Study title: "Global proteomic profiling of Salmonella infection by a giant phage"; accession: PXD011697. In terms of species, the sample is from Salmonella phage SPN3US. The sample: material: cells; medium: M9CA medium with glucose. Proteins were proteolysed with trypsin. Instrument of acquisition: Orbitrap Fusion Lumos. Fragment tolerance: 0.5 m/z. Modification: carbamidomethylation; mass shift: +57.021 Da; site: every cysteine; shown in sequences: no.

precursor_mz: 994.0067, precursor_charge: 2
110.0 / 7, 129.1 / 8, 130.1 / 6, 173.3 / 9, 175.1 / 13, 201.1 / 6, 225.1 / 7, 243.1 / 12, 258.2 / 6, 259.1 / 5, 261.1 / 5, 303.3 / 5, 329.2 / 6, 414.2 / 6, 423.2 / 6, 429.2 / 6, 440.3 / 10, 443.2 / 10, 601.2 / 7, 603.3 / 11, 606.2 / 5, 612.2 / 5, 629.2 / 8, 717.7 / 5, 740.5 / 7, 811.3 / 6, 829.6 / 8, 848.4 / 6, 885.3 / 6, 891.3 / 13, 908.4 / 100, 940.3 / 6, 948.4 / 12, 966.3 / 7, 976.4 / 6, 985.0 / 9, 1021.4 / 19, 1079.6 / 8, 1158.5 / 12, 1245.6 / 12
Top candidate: TVQNWLSHLPAHYHQR - secure, 99%
Modified residues: none; Calculated monoisotopic mass: 1985.9973 Da; Precursor error: +0.8 ppm; Matched intensity: 75%; Backbone bonds with an ion: 13 of 15; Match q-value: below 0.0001; Stretches of unproven order: T1-V2, P10-A11
Labelled peaks:
| m/z | ion |
|---|---|
| 110.0 | imm H |
| 173.3 | a2 |
| 175.1 | y1 |
| 201.1 | b2 |
| 303.3 | y2 |
| 329.2 | b3 |
| 423.2 | y3-NH3 |
| 440.3 | y3 |
| 443.2 | b4 |
| 601.2 | a5 |
| 603.3 | y4 |
| 612.2 | b5-NH3 |
| 629.2 | b5 |
| 740.5 | y5 |
| 829.6 | b7 |
| 891.3 | y7-NH3 |
| 908.4 | y7 |
| 948.4 | b8-H2O |
| 966.3 | b8 |
| 985.0 | p-H2O++ |
| 1021.4 | y8 |
| 1079.6 | b9 |
| 1158.5 | y9 |
| 1245.6 | y10 |